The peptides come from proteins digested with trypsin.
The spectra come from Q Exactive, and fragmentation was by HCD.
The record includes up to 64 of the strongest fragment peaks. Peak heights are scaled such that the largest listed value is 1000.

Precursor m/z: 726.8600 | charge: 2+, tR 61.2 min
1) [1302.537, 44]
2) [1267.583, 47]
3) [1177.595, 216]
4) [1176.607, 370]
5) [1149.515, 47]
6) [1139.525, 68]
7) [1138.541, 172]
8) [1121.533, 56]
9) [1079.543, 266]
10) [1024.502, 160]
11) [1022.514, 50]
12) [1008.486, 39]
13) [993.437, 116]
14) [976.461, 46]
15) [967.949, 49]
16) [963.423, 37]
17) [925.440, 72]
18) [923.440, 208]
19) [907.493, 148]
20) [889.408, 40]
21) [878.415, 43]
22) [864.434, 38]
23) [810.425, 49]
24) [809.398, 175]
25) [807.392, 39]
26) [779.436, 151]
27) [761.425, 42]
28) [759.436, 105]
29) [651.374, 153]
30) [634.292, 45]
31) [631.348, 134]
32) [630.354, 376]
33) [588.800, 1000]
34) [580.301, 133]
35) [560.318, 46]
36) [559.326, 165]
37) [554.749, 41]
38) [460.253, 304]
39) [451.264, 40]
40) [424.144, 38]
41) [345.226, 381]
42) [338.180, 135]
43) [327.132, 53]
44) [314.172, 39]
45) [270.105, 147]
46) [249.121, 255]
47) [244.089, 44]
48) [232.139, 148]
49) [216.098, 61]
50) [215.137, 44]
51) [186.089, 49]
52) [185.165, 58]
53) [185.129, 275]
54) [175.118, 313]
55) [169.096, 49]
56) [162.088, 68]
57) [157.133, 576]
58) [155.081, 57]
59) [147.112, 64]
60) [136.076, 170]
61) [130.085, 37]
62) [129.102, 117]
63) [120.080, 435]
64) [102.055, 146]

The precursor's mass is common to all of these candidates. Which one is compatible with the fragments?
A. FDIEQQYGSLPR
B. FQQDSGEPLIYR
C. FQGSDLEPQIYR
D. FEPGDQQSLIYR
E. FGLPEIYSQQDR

Choice D, FEPGDQQSLIYR. Ion types: b and y; matched: 1 for A, 4 for B, 4 for C, 9 for D and 1 for E.

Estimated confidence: 0.99
Annotated peaks: {"y10++": 588.800, "imm F": 120.080, "y1": 175.118, "y9": 1079.543, "a2": 249.121, "imm Y": 136.076, "y5": 651.374, "y6": 779.436, "y7": 907.493, "internal-PGD": 270.105, "imm E": 102.055, "y2": 338.180, "internal-QS": 216.098, "internal-PG": 155.081, "y8": 1022.514, "internal-DQ": 244.089, "y6-H2O": 761.425, "y3": 451.264}